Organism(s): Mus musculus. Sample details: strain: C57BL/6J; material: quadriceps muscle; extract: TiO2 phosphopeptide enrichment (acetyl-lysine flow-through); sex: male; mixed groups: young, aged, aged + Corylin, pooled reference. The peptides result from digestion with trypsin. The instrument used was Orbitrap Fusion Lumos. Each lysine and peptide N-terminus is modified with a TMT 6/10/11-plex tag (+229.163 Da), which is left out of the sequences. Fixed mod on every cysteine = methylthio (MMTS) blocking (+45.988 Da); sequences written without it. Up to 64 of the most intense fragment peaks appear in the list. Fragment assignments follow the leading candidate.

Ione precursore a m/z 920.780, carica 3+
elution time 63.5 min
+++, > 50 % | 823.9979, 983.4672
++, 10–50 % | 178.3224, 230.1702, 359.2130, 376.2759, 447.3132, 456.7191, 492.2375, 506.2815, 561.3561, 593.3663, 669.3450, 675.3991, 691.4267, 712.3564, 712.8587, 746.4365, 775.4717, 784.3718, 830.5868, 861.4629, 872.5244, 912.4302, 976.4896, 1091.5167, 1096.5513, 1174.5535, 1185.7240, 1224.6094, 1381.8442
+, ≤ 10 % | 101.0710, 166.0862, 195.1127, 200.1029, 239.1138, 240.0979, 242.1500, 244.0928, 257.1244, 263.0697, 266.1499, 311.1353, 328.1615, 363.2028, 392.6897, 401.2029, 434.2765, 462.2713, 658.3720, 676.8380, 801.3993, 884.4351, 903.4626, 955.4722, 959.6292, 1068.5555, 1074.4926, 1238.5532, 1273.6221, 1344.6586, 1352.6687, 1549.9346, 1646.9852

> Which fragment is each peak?
b6 983.4672, b5 912.4302, b4 784.3718, y1 376.2759, b7 1096.5513, y2 447.3132, cleaved tag 230.1702, y5 746.4365, y4 675.3991, y3 561.3561, b2 506.2815, b3 669.3450, y8 1091.5167, y9-CH4SO 1174.5535, y6 861.4629, b8 1224.6094, y7 976.4896, b1 359.2130, a6 955.4722, internal LQ 242.1500, internal QQ 257.1244, y10-CH4SO 1273.6221, y9 1238.5532, a5 884.4351, a7 1068.5555, immonium Q 101.0710, b9 1352.6687, y11-CH4SO 1344.6586, y8-NH3 1074.4926, internal DQ 244.0928, internal QQA 328.1615, internal M[+15.9949]D 263.0697, y4-NH3 658.3720, internal QA 200.1029

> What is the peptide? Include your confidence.
Q[+0.9840]FYDQALQQAVM[+15.9949]DDDANNAK, probability 0.99

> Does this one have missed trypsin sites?
None.

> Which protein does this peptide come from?
CD81 antigen (Cd81, P35762), residues 125 to 144.

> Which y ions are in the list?
y1, y2, y3, y4, y5, y6, y7, y8 and y9.